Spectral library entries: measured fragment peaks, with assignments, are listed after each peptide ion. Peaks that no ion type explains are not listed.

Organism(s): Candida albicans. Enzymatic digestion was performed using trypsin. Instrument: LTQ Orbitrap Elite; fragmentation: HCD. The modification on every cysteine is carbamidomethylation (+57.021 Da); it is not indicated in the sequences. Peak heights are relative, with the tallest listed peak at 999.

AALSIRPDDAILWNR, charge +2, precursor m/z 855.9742
112.09, 122 "R-NH3 immonium"
115.09, 154 "a2+"
158.09, 133 "y1-NH3+"
159.09, 613 "W immonium"
175.12, 800 "y1+"
256.17, 141 "b3+"
272.14, 238 "y2-NH3+"
325.19, 268 "b4-H2O+"
343.20, 208 "b4+"
458.22, 152 "y3-NH3+"
588.33, 140 "y4+"
612.39, 278 "b6+"
772.45, 999 "y6+"
824.47, 533 "b8+"
846.96, 285 "parent-H2O++"
847.46, 483 "parent-NH3++"
887.48, 488 "y7+"
939.50, 794 "b9+"
1010.53, 184 "b10+"
1099.56, 685 "y9+"
1123.62, 278 "b11+"
1236.70, 296 "b12+"
1238.64, 194 "y10-NH3+"
Posterior probability: 0.99

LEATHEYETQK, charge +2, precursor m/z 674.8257
101.07, 235 "Q immonium"
102.06, 170 "E immonium"
110.07, 559 "H immonium"
129.10, 936 "y1-H2O+"
130.09, 472 "y1-NH3+"
136.08, 120 "Y immonium"
147.11, 620 "y1+"
173.09, 112 "int(AT)"
215.14, 826 "a2+"
230.11, 144 "int(TQ)"
239.12, 199 "int(TH)"
243.14, 999 "b2+"
257.16, 186 "y2-H2O+"
258.15, 389 "y2-NH3+"
267.11, 187 "int(HE)"
275.17, 144 "y2+"
310.15, 98 "int(ATH)"
314.17, 214 "b3+"
368.16, 134 "int(THE)"
376.22, 300 "y3+"
439.20, 168 "int(EATH)"
467.72, 347 "y7++"
505.27, 105 "y4+"
518.24, 205 "y8++"
524.29, 129 "a5+"
544.76, 70 "y9-H2O++"
545.26, 85 "y9-H2O++ isotope"
552.28, 151 "b5+"
553.76, 371 "y9++"
559.22, 92 "int(HEYE)"
609.28, 146 "y10-H2O++"
609.78, 148 "y10-H2O++ isotope"
618.28, 140 "y10++"
653.33, 95 "a6+"
665.82, 124 "parent-H2O++"
666.32, 149 "parent-NH3++"
668.33, 327 "y5+"
681.32, 269 "b6+"
779.36, 83 "y6-H2O+"
797.37, 386 "y6+"
844.39, 130 "b7+"
934.43, 428 "y7+"
973.43, 250 "b8+"
1035.48, 184 "y8+"
1056.47, 170 "b9-H2O+"
1074.49, 129 "b9+"
1106.52, 297 "y9+"
Posterior probability: 0.99

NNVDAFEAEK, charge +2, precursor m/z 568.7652
102.06, 208 "E immonium"
120.08, 440 "F immonium"
129.10, 778 "y1-H2O+"
130.09, 279 "y1-NH3+"
147.11, 575 "y1+"
212.07, 491 "b2-NH3+"
229.09, 999 "b2+"
258.15, 170 "y2-H2O+"
276.16, 152 "y2+"
311.14, 161 "b3-NH3+"
328.16, 182 "b3+"
329.19, 134 "y3-H2O+"
330.13, 182 "int(EAE)"
347.19, 365 "y3+"
348.16, 151 "int(AFE)"
458.23, 335 "y4-H2O+"
476.24, 202 "y4+"
623.31, 235 "y5+"
694.35, 363 "y6+"
809.37, 657 "y7+"
908.44, 267 "y8+"
Posterior probability: 0.99

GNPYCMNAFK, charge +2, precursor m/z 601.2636
120.08, 407 "F immonium"
129.10, 414 "y1-H2O+"
130.09, 253 "y1-NH3+"
133.04, 94 "C(cam) immonium"
136.08, 583 "Y immonium"
144.08, 94 "a2+"
147.11, 458 "y1+"
155.05, 431 "b2-NH3+"
172.07, 445 "b2+"
233.13, 999 "int(PY-CO)"
252.10, 196 "b3-NH3+"
261.12, 241 "int(PY)"
269.13, 59 "b3+"
292.08, 66 "int(CM)"
294.18, 280 "y2+"
317.13, 91 "int(MNA)"
324.10, 63 "int(YC)"
333.16, 64 "int(NAF)"
365.22, 150 "y3+"
406.12, 173 "int(CMN)"
415.16, 59 "b4-NH3+"
421.16, 240 "int(PYC)"
477.16, 195 "int(CMNA)"
479.27, 199 "y4+"
515.73, 500 "y8++"
610.31, 266 "y5+"
666.25, 73 "int(PYCMN)"
737.28, 137 "int(PYCMNA)"
753.31, 77 "y6-NH3+"
770.34, 801 "y6+"
933.40, 578 "y7+"
1030.45, 290 "y8+"
Posterior probability: 0.99

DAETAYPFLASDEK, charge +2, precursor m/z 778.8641
102.06, 215 "E immonium"
120.08, 167 "F immonium"
129.10, 301 "y1-H2O+"
130.09, 100 "y1-NH3+"
136.08, 535 "Y immonium"
147.11, 195 "y1+"
159.08, 521 "a2+"
173.09, 101 "int(TA)"
187.07, 674 "b2+"
201.09, 96 "int(AE)"
213.09, 251 "int(ET-H2O)"
217.13, 125 "int(PF-CO)"
231.10, 75 "int(ET)"
245.13, 215 "int(PF)"
258.15, 114 "y2-H2O+"
276.16, 107 "y2+"
284.13, 174 "int(AET-H2O)"
288.12, 105 "a3+"
302.14, 86 "int(AET)"
316.12, 260 "b3+"
358.21, 202 "int(PFL)"
391.18, 79 "y3+"
399.15, 315 "b4-H2O+"
417.16, 99 "b4+"
429.25, 114 "int(PFLA)"
433.21, 79 "int(TAYP)"
453.74, 57 "y8++"
460.21, 71 "y4-H2O+"
470.19, 272 "b5-H2O+"
478.22, 257 "y4+"
488.20, 139 "b5+"
549.25, 314 "y5+"
631.31, 130 "int(PFLASD)"
662.34, 211 "y6+"
809.41, 91 "y7+"
888.45, 57 "y8-H2O+"
906.46, 999 "y8+"
1069.53, 392 "y9+"
1140.57, 162 "y10+"
1241.61, 126 "y11+"
Posterior probability: 0.99

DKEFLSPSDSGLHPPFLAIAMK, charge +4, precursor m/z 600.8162
102.06, 224 "E immonium"
104.05, 187 "M immonium"
110.07, 895 "H immonium"
120.08, 999 "F immonium"
129.10, 690 "y1-H2O+"
130.09, 290 "y1-NH3+"
147.11, 560 "y1+"
157.10, 235 "int(SP-CO)"
171.11, 95 "int(GL)"
173.13, 125 "int(LS-CO)"
185.09, 156 "int(SP)"
185.13, 113 "int(LA)"
201.13, 146 "int(LS)"
217.14, 117 "int(PF-CO)"
226.12, 164 "b2-H2O+"
244.13, 152 "b2+"
245.13, 119 "int(PF)"
249.12, 110 "int(EF-CO)"
277.12, 140 "int(EF)"
278.15, 279 "y2+"
300.12, 138 "int(PSD)"
349.19, 230 "y3+"
355.16, 168 "b3-H2O+"
373.17, 190 "b3+"
455.27, 105 "int(PPFL)"
494.29, 305 "y9++"
520.24, 348 "b4+"
526.31, 185 "int(PPFLA)"
560.97, 152 "y16+++"
633.33, 257 "b5+"
639.39, 126 "int(PPFLAI)"
691.40, 116 "y13++"
702.35, 126 "b6-H2O+"
720.36, 129 "b6+"
792.42, 162 "y15++"
792.92, 186 "y15++ isotope"
840.94, 106 "y16++"
890.52, 163 "y8+"
987.58, 610 "y9+"
Posterior probability: 0.99